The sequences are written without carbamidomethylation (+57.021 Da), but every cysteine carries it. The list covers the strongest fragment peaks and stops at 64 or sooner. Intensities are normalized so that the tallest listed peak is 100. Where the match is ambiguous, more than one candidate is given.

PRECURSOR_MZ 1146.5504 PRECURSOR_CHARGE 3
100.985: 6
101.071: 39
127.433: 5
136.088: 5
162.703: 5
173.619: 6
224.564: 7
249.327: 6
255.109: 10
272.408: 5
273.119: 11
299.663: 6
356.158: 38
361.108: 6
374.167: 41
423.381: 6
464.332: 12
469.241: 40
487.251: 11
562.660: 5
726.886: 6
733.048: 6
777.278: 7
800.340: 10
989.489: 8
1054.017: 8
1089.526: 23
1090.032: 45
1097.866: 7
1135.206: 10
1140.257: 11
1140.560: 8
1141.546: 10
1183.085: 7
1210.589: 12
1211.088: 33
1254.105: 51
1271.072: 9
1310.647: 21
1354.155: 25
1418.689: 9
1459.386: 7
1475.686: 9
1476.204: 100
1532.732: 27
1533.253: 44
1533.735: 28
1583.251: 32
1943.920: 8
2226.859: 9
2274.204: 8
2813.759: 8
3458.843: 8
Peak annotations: 989.49 (y17(2+)), 1054.02 (y18(2+) +E), 1089.53 (y19(2+) +A), 1210.59 (y21(2+) +EL), 1254.11 (y22(2+) +S), 1310.65 (y23(2+) +L), 1354.16 (y24(2+) +S), 1418.69 (y25(2+) +E), 1476.20 (y26(2+) +D), 1532.73 (y27(2+) +I), 1583.25 (y28(2+) +T), 273.12 (b3 +GSQ), 374.17 (b4 +T), 487.25 (b5 +I), 255.11 (b3-18), 356.16 (b4-18), 469.24 (b5-18), 800.34 (b8-18), 1140.56 (prec-18(3+)), 101.07 (imm Q), 1090.03 (y19(2+) iso1), 1211.09 (y21(2+) iso1)
Potential peptides:
#1 GSQTIDESLSELAEQM(ox)TIEENSSKDNEPIVK | 90%
PTMs: oxidation on M16 | From protein: Cyclin-dependent kinase 17 (CDK17, Q00537) | Protein positions: 14-44 | Protein's organism: Homo sapiens | Measured neutral mass: 3436.629 Da

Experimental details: Sample organism: Homo sapiens. Sample conditions: material: cells; strain: 143B.TK- and its rho0 derivative (mixed); method: SILAC labelling, Q Exactive; silac mix: rho0 cells versus parental 143B.TK- cells. Proteolytic enzyme: trypsin. The fragments were produced by HCD.